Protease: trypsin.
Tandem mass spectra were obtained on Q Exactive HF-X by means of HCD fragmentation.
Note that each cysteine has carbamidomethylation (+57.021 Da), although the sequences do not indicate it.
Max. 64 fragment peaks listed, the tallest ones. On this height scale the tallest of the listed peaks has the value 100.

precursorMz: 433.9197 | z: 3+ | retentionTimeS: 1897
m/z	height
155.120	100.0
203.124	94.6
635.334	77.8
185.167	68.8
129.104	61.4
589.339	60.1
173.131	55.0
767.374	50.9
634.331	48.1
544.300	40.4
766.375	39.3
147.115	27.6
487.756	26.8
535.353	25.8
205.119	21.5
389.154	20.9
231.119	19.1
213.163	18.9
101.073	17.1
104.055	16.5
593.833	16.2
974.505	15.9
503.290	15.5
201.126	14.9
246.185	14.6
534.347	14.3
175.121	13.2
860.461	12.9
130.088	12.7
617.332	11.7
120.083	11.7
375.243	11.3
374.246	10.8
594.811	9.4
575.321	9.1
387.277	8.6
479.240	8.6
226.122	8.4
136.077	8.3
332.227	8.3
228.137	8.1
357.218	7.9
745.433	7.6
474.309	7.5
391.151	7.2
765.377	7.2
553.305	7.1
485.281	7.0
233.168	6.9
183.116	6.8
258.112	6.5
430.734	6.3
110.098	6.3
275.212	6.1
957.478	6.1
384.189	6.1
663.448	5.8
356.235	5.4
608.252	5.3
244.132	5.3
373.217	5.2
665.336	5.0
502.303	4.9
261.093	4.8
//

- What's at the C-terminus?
  Lysine, written K.

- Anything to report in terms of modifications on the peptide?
  No, none.

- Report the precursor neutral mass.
  By the relation M = (m/z − 1.00728) × 3, M is 1298.737 Da.

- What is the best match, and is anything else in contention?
  IVINDKDQNLK
ID confidence: very strong
Also possible: none in contention

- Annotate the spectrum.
  147.115 → y1
374.246 → y3
502.303 → y4
617.332 → y5
745.433 → y6
373.217 → y6++
860.461 → y7
430.734 → y7++
974.505 → y8
487.756 → y8++
544.300 → y9++
593.833 → y10++
213.163 → b2
129.104 → y1-H2O
130.088 → y1-NH3
356.235 → y3-H2O
357.218 → y3-NH3
485.281 → y4-NH3
957.478 → y8-NH3
479.240 → y8-NH3++
185.167 → a2
101.073 → immonium Q

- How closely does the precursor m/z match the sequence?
  The mass error is +13.7 ppm, as the calculated m/z is 433.9137.

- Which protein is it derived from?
  Penicillin-binding protein (CKN69_01585, A0A7Z8D0D1, Carnobacterium divergens), residues 323 to 333; the same sequence is also encoded elsewhere (other genes: 1).